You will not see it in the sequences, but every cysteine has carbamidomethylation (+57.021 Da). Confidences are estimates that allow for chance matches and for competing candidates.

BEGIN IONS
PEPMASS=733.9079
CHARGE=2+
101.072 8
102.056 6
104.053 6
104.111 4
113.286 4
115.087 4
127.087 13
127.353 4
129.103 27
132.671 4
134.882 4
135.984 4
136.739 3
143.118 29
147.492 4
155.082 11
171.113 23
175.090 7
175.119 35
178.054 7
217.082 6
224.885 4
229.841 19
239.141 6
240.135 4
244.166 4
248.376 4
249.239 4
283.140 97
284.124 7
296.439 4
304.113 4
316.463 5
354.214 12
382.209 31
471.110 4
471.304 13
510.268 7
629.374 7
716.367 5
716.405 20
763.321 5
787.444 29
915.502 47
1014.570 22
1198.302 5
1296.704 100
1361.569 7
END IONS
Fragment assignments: 175.119 is y1+ +R | 471.304 is y4+ +PAK | 629.374 is y6+ +GT | 716.405 is y7+ +S | 787.444 is y8+ +A | 915.502 is y9+ +Q | 1014.570 is y10+ +V | 1296.704 is y13+ +PGQ | 171.113 is b2+ +AV | 143.118 is a2+ | 127.087 is internal PG-CO | 155.082 is internal PG | 283.140 is internal PGQ | 382.209 is internal VPGQ | 510.268 is internal PGQVQ | 101.072 is imm. Q
Candidates:
- AVPGQVQASGTPAKR	99%
Elemental formula: C62H107N21O20
Mass error: +0.8 ppm
Backbone bonds with an ion: 8 of 14
Organism: Mus musculus

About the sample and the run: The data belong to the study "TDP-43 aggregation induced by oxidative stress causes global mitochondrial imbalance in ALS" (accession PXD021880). The sample material stems from Mus musculus. Enzymatic digestion was performed using trypsin. Source instrument: Q Exactive HF. Where isotope peaks gave a fragment's charge, it was converted to its singly charged m/z.